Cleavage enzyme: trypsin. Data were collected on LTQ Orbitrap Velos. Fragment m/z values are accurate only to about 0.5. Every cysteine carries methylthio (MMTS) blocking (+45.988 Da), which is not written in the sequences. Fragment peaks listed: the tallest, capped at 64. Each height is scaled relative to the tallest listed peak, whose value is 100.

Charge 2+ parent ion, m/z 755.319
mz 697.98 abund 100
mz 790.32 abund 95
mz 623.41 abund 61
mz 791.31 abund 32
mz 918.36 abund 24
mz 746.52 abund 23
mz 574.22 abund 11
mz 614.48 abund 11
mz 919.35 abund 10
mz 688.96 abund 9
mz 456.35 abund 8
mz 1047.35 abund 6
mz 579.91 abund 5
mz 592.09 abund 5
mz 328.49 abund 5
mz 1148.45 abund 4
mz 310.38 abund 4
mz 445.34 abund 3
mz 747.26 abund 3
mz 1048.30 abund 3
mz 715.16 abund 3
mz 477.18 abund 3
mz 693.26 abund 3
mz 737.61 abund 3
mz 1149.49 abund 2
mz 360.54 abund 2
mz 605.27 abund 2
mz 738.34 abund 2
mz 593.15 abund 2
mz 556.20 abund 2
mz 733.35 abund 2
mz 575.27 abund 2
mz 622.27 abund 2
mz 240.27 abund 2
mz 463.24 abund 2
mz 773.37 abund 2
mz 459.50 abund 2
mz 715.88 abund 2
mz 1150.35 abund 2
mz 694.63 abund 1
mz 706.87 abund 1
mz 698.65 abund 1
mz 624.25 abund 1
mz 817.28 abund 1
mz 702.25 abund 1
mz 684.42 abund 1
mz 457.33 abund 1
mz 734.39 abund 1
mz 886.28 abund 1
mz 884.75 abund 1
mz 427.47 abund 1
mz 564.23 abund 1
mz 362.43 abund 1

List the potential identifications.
{"DCPTEKPACIGQR": 0.99}

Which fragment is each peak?
360.54 b6++ | 574.22 b5-H2O+ | 575.27 b5-H2O+ 13C | 592.09 b5+ | 593.15 b5+ 13C | 614.48 y11-H2O++ | 623.41 y11++ | 688.96 y12-H2O++ | 693.26 y6+ | 697.98 y12++ | 746.52 prec-H2O++ | 790.32 y7+ | 791.31 y7+ 13C | 817.28 b7+ | 918.36 y8+ | 919.35 y8+ 13C | 1047.35 y9+ | 1048.30 y9+ 13C | 1148.45 y10+ | 1149.49 y10+ 13C

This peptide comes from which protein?
EGF-like domain-containing protein (BEMITA_LOCUS4861, A0A9P0C472), residues 254 to 266.